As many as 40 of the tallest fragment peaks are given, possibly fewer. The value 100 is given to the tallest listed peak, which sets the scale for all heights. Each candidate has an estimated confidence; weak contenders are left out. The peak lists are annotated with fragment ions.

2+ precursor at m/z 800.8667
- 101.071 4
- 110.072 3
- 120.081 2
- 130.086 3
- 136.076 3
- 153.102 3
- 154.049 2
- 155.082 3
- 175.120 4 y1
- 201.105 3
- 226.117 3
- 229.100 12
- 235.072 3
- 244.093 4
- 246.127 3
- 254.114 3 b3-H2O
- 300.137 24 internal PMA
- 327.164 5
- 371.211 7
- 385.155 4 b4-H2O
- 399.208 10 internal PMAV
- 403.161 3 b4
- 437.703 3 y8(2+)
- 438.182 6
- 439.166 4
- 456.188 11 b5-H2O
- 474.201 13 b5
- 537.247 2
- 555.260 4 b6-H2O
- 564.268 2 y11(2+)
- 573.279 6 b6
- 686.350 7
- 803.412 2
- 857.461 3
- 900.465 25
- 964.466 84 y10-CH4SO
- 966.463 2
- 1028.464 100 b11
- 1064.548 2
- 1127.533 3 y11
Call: SSPMAVPGPM(ox)GPM(ox)GPR - fairly high, 90%
Molecular formula: C66H109N19O21S3 | Calculated mass: 1599.7208 Da | Error: -1.2 ppm | Neutral mass: 1599.719 Da

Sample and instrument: Organism(s): Danio rerio. Sample details: material: larval heads. Peptides were generated by digestion with trypsin. The peptides were measured on Q Exactive. Fragment peaks have been charge-reduced to 1+ wherever their charge could be determined.